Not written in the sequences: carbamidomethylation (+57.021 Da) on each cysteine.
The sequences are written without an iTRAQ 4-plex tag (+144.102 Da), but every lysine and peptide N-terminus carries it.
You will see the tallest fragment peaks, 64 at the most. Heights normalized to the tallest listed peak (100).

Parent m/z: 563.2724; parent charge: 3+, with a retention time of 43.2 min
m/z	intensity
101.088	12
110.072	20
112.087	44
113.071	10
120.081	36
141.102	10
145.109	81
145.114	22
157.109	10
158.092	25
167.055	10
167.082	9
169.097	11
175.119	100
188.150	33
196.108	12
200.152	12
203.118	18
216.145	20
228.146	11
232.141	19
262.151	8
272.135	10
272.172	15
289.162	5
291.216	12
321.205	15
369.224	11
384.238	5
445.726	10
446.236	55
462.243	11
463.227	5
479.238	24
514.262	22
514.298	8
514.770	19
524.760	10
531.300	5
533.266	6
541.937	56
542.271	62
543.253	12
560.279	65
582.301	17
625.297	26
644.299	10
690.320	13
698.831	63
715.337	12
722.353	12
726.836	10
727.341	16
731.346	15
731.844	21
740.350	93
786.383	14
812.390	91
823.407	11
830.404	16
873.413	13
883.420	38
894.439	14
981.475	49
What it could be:
* M(+15.99)FGGSGTSSRPSSNR: 0.99
Modified residues: oxidation on M1 | Intensity explained: 43% | Backbone bonds with an ion: 8 of 14 | Organism: Mus musculus | Measured neutral mass: 1686.795 Da | Residues whose order the peaks leave open: G3-S5, G6-T7, S8-R10
Assignments:
immonium R-NH3	112.087
immonium F	120.081
cleaved tag	145.109
y1-H2O	157.109
y1-NH3	158.092
y1	175.119
y2-NH3	272.135
y2	289.162
y8^2	445.726
y4	463.227
y10^2	524.760
precursor-CH4SO^3	541.937
y5-H2O	542.271
y5-NH3	543.253
y5	560.279
y13^2	625.297
y14-NH3^2	690.320
y14^2	698.831
y7-NH3	786.383
y8-NH3	873.413

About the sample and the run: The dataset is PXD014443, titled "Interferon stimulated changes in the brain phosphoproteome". The biological source of the sample is Mus musculus. Conditions of this sample: material: primary astrocytes; extract: singly phosphorylated peptides; fraction: 2. The proteins underwent trypsin digestion. The experiment used Q Exactive as its mass spectrometer.